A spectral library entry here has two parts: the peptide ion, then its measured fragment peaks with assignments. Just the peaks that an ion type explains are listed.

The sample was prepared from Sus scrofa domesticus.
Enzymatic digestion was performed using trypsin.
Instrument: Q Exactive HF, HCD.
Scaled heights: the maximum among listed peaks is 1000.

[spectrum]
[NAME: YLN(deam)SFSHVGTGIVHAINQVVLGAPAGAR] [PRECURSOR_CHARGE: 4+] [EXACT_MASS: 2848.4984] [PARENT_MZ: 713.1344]
ProductMz,I,ion
1376.688,59,b13
1152.658,58,y12
1069.563,61,b20 2+
1038.615,47,y11
1020.024,194,b19 2+
970.487,368,b18 2+
961.978,74,b18-NH3 2+
949.435,54,b8
910.544,55,y10
906.456,151,b17 2+
849.438,75,b16 2+
811.480,451,y9
793.390,96,b15 2+ 13C
792.895,91,b15 2+
757.376,71,b14 2+
599.327,1000,y7
542.305,123,y6
471.268,518,y5
454.241,115,y5-NH3
374.215,67,y4
297.157,52,internal GAPA
277.155,109,b2
249.160,434,a2
236.138,131,y5 2+
213.161,53,internal IV
Est. probability: 85%

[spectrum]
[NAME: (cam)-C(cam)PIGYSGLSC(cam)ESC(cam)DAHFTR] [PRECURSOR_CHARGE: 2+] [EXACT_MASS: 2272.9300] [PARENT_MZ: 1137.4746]
ProductMz,I,ion
2056.899,115,y18
1959.850,169,y17
1846.749,954,y16
1829.733,124,y16-NH3
1789.726,273,y15
1626.667,1000,y14
1609.650,110,y14-NH3
1608.658,96,y14-H2O
1539.632,682,y13
1482.613,201,y12
1369.527,832,y11
1352.502,97,y11-NH3
1282.498,339,y10
1122.459,174,y9
1029.448,333,y18 2+ 13C
1028.948,225,y18 2+
993.422,380,y8
923.880,78,y16 2+
906.388,150,y7
905.414,87,b8
792.333,108,b7
774.328,115,b7-H2O
746.360,149,y6
735.314,99,b6
717.305,82,b6-H2O
648.281,283,b5
631.333,888,y5
620.286,335,a5
560.294,366,y4
485.218,554,b4
428.196,403,b3
423.235,353,y3
400.205,80,a3
315.112,797,b2
287.118,345,a2
276.167,214,y2
268.166,103,internal PIG
190.065,292,a1
175.119,157,y1
Est. probability: 90%